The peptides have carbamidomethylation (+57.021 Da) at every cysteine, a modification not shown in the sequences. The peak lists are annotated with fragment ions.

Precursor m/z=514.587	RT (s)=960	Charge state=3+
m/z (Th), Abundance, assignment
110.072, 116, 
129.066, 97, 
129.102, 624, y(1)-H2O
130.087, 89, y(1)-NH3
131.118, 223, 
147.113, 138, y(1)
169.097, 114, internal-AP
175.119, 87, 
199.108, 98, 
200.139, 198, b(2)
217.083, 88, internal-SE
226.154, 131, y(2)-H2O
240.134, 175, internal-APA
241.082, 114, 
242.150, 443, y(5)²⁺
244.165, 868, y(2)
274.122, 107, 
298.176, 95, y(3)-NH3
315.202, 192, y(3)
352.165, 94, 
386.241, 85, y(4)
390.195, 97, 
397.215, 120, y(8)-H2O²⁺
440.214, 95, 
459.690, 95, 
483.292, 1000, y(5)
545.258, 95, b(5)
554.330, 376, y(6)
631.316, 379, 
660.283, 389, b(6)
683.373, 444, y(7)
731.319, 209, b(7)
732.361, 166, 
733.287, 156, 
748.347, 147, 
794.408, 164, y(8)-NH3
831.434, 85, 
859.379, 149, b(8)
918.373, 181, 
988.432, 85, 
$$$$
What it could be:
  AKSEEDAQEAPAAPK (confident, 99%)
Chemical formula: C64H104N18O26
Calculated monoisotopic mass: 1540.7369 Da
Matched intensity: 72%
Cleavages seen: 11 of 14
Observed mass: 1540.739 Da
Order not fixed by the main ion series: A1-K2, S3-E5

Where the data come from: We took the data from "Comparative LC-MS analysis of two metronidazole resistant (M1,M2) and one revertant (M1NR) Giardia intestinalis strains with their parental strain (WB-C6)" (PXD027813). The biological source of the sample is Giardia lamblia ATCC 50803. Trophozoites grown to 80% confluence in TYI-S-33, PBS-washed pellets lysed in octyl glucopyranoside/6 M urea, reduced, alkylated, on-filter trypsin digest; label-free 150 min C18 reversed-phase gradient on Q Exactive Plus Orbitrap. Conditions of this sample: material: trophozoite cells; medium: TYI-S-33; strain: WB-C6; genotype: parental, metronidazole sensitive. The sample was digested using trypsin. The instrument was Q Exactive Plus, and the fragmentation method was HCD.